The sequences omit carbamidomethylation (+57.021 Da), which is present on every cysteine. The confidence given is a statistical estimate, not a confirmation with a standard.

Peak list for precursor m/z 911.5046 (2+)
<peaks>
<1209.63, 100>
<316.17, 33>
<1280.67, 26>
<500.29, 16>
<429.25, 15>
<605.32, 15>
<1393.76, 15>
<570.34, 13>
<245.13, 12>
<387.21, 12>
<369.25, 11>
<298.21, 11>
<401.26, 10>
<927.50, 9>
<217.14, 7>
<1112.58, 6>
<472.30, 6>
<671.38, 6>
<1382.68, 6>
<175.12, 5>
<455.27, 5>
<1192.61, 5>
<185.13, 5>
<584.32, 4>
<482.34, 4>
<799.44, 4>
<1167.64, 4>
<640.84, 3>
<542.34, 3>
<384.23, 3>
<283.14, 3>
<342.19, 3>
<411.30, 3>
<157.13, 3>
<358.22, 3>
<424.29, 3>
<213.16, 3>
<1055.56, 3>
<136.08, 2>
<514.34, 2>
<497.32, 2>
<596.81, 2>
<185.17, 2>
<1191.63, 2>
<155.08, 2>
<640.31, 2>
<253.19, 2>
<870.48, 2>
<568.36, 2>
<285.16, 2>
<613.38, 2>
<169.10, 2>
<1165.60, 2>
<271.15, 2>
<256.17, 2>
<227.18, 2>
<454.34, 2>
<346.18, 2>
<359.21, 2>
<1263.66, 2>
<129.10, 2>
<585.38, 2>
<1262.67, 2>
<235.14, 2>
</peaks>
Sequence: MLAILAPGQGAQTPGQLR, probability 0.99
Chemical formula: C79H136N24O23S; Mass error: +0.9 ppm; Species: Frankia alni; Neutral mass: 1820.995 Da; Residues whose order the peaks leave open: M1-L2, P14-L17
Fragment matches: y12 at 1209.63 | b3 at 316.17 | y13 at 1280.67 | b4 at 429.25 | y12 2+ at 605.32 | y14 at 1393.76 | y5 at 570.34 | b2 at 245.13 | internal-AILA at 369.25 | internal-LAI at 298.21 | a4 at 401.26 | y9 at 927.50 | a2 at 217.14 | y11 at 1112.58 | y6 at 671.38 | y1 at 175.12 | y4-H2O at 455.27 | y12-NH3 at 1192.61 | internal-LA at 185.13 | y7 at 799.44 | y13 2+ at 640.84 | b5 at 542.34 | internal-PGQ at 283.14 | internal-LAIL at 411.30 | internal-LA-CO at 157.13 | y10 at 1055.56 | a5 at 514.34 | y12-NH3 2+ at 596.81 | y12-H2O at 1191.63 | internal-PG at 155.08 | y8 at 870.48 | b6 at 613.38 | internal-AP at 169.10 | internal-IL at 227.18 | y13-NH3 at 1263.66 | a6 at 585.38 | y13-H2O at 1262.67

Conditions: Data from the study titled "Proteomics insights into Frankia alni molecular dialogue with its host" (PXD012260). The specimen is from Frankia alni ACN14a. Sample details: strain: ACN14a. Enzyme: trypsin. Instrument for these spectra: Q Exactive.